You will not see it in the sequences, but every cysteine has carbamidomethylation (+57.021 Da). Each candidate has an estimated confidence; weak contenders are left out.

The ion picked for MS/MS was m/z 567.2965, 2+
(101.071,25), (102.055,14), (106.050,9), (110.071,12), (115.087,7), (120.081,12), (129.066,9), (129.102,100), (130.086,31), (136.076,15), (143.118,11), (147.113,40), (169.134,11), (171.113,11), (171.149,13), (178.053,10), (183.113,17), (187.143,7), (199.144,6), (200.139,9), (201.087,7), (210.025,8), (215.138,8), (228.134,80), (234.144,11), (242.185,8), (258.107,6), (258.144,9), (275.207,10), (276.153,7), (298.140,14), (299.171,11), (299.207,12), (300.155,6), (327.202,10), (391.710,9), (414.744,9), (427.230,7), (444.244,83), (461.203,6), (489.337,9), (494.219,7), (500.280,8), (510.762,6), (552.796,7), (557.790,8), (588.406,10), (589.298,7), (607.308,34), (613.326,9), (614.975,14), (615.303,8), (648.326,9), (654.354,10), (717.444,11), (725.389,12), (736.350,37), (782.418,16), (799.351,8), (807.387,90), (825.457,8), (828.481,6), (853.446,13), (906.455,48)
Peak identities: 101.071 is a2; 102.055 is immonium E; 129.066 is b2; 129.102 is y1-H2O; 130.086 is y1-NH3; 136.076 is immonium Y; 143.118 is int. VA-CO; 147.113 is y1; 171.113 is int. VA; 171.149 is int. VV-CO; 199.144 is int. VV; 200.139 is a3; 201.087 is int. AE; 228.134 is b3; 258.144 is y2-H2O; 276.153 is y2; 298.140 is int. PAE; 299.207 is a4; 300.155 is int. VAE; 327.202 is b4; 444.244 is y4; 461.203 is int. AEYP; 589.298 is y5-H2O; 607.308 is y5; 736.350 is y6; 807.387 is y7; 906.455 is y8
Plausible peptides:
- AGVVAEYPAEK	0.99
Calculated monoisotopic mass: 1132.5764 Da; Mass error: +1.8 ppm; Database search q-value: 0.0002; Species: Homo sapiens; Measured neutral mass: 1132.578 Da; Order not shown by the fragments: A1-G2, P8-A9

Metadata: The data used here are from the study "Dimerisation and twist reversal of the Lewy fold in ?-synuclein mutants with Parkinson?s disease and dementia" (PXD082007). The origin of the sample is Homo sapiens. Conditions of this sample: material: brain; extract: sarkosyl-insoluble fraction; clinical group: Parkinson's disease; method: label-free LC-MS/MS, Q Exactive Plus. Enzymatic digestion was performed using trypsin. MS2 fragmentation method: HCD.